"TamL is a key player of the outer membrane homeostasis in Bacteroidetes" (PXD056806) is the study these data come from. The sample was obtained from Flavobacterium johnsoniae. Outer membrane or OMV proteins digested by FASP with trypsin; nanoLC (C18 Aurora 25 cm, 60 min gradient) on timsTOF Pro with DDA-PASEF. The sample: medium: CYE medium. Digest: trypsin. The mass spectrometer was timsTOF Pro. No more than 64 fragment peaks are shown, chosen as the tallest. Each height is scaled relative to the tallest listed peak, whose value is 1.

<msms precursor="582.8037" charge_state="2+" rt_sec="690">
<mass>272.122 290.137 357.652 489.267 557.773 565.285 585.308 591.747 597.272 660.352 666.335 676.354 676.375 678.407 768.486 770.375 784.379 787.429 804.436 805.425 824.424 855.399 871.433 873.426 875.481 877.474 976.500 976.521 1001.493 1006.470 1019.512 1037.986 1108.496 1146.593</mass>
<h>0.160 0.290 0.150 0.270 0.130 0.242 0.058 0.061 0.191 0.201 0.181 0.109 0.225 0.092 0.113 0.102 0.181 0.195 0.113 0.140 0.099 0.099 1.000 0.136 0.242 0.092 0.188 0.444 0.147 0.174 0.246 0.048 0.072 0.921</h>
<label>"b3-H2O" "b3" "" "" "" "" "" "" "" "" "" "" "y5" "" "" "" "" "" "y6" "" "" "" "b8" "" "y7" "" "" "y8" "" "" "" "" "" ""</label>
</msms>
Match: STTAQRPEFK
ID confidence: almost certain, 99%
Also possible: none
Molecular formula: C50H81N15O17; Mass error: -0.5 ppm; Share of listed intensity explained: 35%; Backbone bonds with an ion: 5 of 9; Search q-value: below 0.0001; Source protein: Aldehyde dehydrogenase (Fjoh_2967, A5FFM7); Position in protein: 2-11; Species: Flavobacterium johnsoniae; Neutral mass: 1163.593 Da